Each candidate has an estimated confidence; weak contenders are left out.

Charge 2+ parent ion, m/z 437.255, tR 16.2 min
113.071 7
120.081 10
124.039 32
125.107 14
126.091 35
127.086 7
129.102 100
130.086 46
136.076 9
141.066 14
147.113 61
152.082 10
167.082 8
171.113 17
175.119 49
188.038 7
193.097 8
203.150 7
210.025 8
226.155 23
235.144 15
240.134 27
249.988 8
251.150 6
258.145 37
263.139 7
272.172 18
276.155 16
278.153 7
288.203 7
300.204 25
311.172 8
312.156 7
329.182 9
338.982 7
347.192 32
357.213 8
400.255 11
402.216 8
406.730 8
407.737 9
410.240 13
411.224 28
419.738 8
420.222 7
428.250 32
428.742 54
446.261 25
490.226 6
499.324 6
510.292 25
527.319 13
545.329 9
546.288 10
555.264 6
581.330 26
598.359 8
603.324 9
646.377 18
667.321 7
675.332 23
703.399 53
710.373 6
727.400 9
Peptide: (ac)-KGTVVAEK
Estimated probability: 99%
Other possibilities: -
Modifications: acetylation on the N-terminus
Monoisotopic mass: 872.4967 Da
Intensity explained: 59%
Backbone bonds with an ion: 7 of 7
Protein: Coronin-1A (CORO1A, P31146)
Measured neutral mass: 872.495 Da
Ion assignments:
ion	m/z
y1-18	129.102
y1	147.113
precursor-17^2+	428.742
y7	703.399
y1-17	130.086
y2-18	258.145
y3	347.192
b4	428.250
b4-17	411.224
b6-17	581.330
b5-17	510.292
y4	446.261
y6	646.377
b1	171.113
y2	276.155
b5	527.319
b4-18	410.240
a4	400.255
b3	329.182
y5	545.329
b7	727.400
GTVV internal	357.213
b6	598.359
b3-18	311.172
b3-17	312.156
b7-17	710.373
a5	499.324

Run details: Species of origin: Homo sapiens. Sample conditions: clinical group: histologically normal; time: adult; material: CD8+ T cells; extract: SDS-PAGE gel protein fractionation; method: gel fractionation, LTQ Orbitrap Elite; fraction: 14. The enzyme used for digestion was trypsin. Precursor fragmentation: HCD.